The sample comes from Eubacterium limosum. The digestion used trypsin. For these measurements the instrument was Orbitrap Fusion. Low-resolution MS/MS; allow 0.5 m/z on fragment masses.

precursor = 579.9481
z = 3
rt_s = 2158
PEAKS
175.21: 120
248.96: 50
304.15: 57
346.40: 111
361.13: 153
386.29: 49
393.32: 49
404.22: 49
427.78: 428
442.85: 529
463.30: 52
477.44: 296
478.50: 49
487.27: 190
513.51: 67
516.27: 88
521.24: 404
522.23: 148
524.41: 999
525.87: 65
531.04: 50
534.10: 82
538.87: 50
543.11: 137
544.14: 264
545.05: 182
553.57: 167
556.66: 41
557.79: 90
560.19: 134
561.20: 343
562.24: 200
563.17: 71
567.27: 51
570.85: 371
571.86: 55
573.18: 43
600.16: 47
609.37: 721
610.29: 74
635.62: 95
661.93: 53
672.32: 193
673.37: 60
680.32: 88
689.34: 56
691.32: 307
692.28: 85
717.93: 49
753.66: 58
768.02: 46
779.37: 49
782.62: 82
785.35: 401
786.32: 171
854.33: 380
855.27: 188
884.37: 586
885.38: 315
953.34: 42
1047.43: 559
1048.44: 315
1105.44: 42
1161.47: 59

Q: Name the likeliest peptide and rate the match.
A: WADADIIVYIGC(+57.02)GER 99%

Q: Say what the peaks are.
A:
| m/z | ion |
|---|---|
| 175.21 | y1 |
| 304.15 | y2 |
| 346.40 | y6^2+ |
| 361.13 | y3 |
| 393.32 | b7^2+ |
| 427.78 | y7^2+ |
| 442.85 | b8^2+ |
| 477.44 | y8^2+ |
| 521.24 | y4 |
| 522.23 | y4 isotope |
| 524.41 | b9^2+ |
| 534.10 | y9^2+ |
| 560.19 | y5-H2O |
| 561.20 | y5-NH3 |
| 609.37 | b11^2+ |
| 672.32 | b6 |
| 680.32 | b12-H2O^2+ |
| 689.34 | b12^2+ |
| 691.32 | y6 |
| 692.28 | y6 isotope |
| 717.93 | b13^2+ |
| 782.62 | b14^2+ |
| 785.35 | b7 |
| 786.32 | b7 isotope |
| 854.33 | y7 |
| 855.27 | y7 isotope |
| 884.37 | b8 |
| 885.38 | b8 isotope |
| 953.34 | y8 |
| 1047.43 | b9 |
| 1048.44 | b9 isotope |

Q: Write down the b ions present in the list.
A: b6, b7, b8, b9, b11, b12, b13 and b14.

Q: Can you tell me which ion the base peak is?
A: m/z 524.41 corresponds to b9^2+, i.e. the first 9 residues (WADADIIVY), charge 2+.